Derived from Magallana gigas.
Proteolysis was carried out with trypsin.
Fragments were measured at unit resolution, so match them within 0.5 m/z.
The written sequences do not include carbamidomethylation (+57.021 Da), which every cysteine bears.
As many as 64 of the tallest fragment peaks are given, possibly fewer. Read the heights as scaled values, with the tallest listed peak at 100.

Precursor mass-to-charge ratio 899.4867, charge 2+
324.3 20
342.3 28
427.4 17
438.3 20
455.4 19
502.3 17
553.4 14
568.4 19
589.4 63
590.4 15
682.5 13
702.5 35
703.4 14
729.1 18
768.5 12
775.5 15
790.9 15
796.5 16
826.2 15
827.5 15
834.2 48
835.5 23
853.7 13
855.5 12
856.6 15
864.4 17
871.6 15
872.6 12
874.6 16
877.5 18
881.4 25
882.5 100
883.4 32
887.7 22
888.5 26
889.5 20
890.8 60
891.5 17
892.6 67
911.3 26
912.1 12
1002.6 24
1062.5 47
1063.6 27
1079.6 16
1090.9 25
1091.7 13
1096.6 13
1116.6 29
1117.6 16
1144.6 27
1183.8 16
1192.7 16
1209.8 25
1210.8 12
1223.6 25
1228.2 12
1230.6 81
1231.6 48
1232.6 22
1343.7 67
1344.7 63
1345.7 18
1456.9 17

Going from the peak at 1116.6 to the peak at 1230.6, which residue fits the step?
The step is 114.0; asparagine (N) has residue mass 114.0 and matches it.

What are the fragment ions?
502.3	y5
589.4	y6
702.5	y7
888.5	y8
1002.6	y9
1116.6	y10
1230.6	y11
1343.7	y12
1456.9	y13
729.1	y13^2+
834.2	y15^2+
342.3	b3
455.4	b4
568.4	b5
682.5	b6
796.5	b7
1096.6	b9
1209.8	b10
324.3	b3-H2O
892.6	b8-H2O
1079.6	b9-NH3
1192.7	b10-NH3
768.5	a7
427.4	a4 or y4-H2O
890.8	prec-H2O^2+
590.4	y6 isotope
703.4	y7 isotope
1117.6	y10 isotope
1210.8	b10 isotope
1231.6	y11 isotope
1344.7	y12 isotope

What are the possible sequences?
#1 MPLILNNNWISGNLAK | confident

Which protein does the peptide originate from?
Nucleotide-diphospho-sugar transferase domain-containing protein (CGI_10024476, K1R042), residues 323 to 338; the same sequence is also encoded elsewhere (other genes: 3).

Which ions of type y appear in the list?
y5, y6, y7, y8, y9, y10, y11, y12, y13 and y15.

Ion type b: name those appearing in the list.
b3, b4, b5, b6, b7, b9 and b10.